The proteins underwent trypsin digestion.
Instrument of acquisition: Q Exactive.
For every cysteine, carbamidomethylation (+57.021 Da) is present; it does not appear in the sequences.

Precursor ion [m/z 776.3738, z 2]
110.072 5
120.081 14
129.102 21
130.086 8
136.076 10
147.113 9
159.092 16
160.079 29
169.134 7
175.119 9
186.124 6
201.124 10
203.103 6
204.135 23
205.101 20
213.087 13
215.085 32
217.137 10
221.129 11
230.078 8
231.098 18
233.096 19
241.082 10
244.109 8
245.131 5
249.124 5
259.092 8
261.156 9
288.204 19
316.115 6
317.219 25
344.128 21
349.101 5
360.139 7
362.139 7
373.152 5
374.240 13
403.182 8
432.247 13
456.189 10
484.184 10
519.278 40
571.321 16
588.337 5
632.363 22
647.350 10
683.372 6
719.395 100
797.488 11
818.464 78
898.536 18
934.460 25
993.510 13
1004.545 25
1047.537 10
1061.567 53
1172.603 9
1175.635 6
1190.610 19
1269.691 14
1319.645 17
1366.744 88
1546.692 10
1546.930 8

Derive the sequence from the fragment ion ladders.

Precursor m/z 776.3738, charge 2+, neutral mass 1550.733 Da.

y series, reading in from the C-terminus, initial value water plus a proton (19.018):
y1 147.113: +128.095 = K
y2 204.135: +57.022 = G
y3 317.219: +113.084 = L/I
y4 432.247: +115.028 = D
y5 519.278: +87.031 = S
y6 632.363: +113.085 = L/I
y7 719.395: +87.032 = S
y8 818.464: +99.069 = V
y9 1004.545: +186.081 = W
y10 1061.567: +57.022 = G
y11 1190.610: +129.043 = E
y12 1319.645: +129.035 = E
MH+ exceeds the last y ion by 232.10, corresponding to a gap that could be M + T

Start at 1.007 (a proton) and follow the b series from the N-terminus:
b2 233.096: +232.089 = a gap that could be M + T
b3 362.139: +129.043 = E

These singly charged ions give only part of the sequence: (232.089 Da)EEGWVSLSDLGK. Leu and Ile weigh the same, so both are written L.

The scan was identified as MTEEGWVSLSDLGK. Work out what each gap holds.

MT accounts for the 232.089 gap (calc. 232.088).
Calculated mass 1550.729 Da; observed 1550.733 Da.

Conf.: high
Peak assignments: y(7)+ 719.395, y(8)+ 818.464, y(10)+ 1061.567, y(5)+ 519.278, b(2)-H2O+ 215.085, y(9)+ 1004.545, y(3)+ 317.219, y(2)+ 204.135, y(6)+ 632.363, y(1)-H2O+ 129.102, b(3)-H2O+ 344.128, a(2)+ 205.101, y(11)+ 1190.610, b(2)+ 233.096, int. TE 231.098, y(12)+ 1319.645, imm W 159.092, y(4)+ 432.247, int. TE-H2O 213.087, int. EE-H2O 241.082, int. SL 201.124, y(11)-H2O+ 1172.603, y(1)+ 147.113, int. GW 244.109, int. SLSD 403.182, int. EE 259.092, y(1)-NH3+ 130.086, int. TEE 360.139, b(3)+ 362.139, y(2)-H2O+ 186.124, int. EEG 316.115, int. TE-CO 203.103, int. EGW 373.152